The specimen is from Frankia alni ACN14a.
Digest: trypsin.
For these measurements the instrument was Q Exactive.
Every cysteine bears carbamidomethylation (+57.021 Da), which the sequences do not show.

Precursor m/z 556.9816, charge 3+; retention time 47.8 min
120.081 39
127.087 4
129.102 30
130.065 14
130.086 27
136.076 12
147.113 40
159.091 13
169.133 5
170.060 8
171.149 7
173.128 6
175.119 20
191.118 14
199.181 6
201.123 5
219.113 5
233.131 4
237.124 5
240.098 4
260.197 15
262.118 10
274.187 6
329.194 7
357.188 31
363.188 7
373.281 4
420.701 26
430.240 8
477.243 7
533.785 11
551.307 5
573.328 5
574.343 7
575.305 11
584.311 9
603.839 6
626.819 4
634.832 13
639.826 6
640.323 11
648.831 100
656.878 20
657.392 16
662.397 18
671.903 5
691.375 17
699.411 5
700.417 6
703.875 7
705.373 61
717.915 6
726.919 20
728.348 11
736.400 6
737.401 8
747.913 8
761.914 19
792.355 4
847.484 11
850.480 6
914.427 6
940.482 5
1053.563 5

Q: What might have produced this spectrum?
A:
1. RAEPRDDLITELLK [very high]

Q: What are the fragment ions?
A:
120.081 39 n/a
127.087 4 n/a
129.102 30 y1-H2O
130.065 14 n/a
130.086 27 y1-NH3
136.076 12 n/a
147.113 40 y1
159.091 13 n/a
169.133 5 n/a
170.060 8 n/a
171.149 7 n/a
173.128 6 n/a
175.119 20 n/a
191.118 14 n/a
199.181 6 n/a
201.123 5 n/a
219.113 5 b4-NH3^2+
233.131 4 n/a
237.124 5 n/a
240.098 4 n/a
260.197 15 y2
262.118 10 n/a
274.187 6 n/a
329.194 7 a3
357.188 31 b3
363.188 7 b6^2+
373.281 4 y3
420.701 26 b7^2+
430.240 8 n/a
477.243 7 b8^2+
533.785 11 b9^2+
551.307 5 prec-NH3^3+
573.328 5 n/a
574.343 7 n/a
575.305 11 b10-H2O^2+
584.311 9 b10^2+
603.839 6 n/a
626.819 4 n/a
634.832 13 n/a
639.826 6 b11-H2O^2+
640.323 11 b11-NH3^2+
648.831 100 b11^2+
656.878 20 y11^2+
657.392 16 n/a
662.397 18 n/a
671.903 5 n/a
691.375 17 n/a
699.411 5 n/a
700.417 6 n/a
703.875 7 n/a
705.373 61 b12^2+
717.915 6 n/a
726.919 20 n/a
728.348 11 n/a
736.400 6 n/a
737.401 8 n/a
747.913 8 y13-H2O^2+
761.914 19 b13^2+
792.355 4 n/a
847.484 11 n/a
850.480 6 n/a
914.427 6 n/a
940.482 5 n/a
1053.563 5 n/a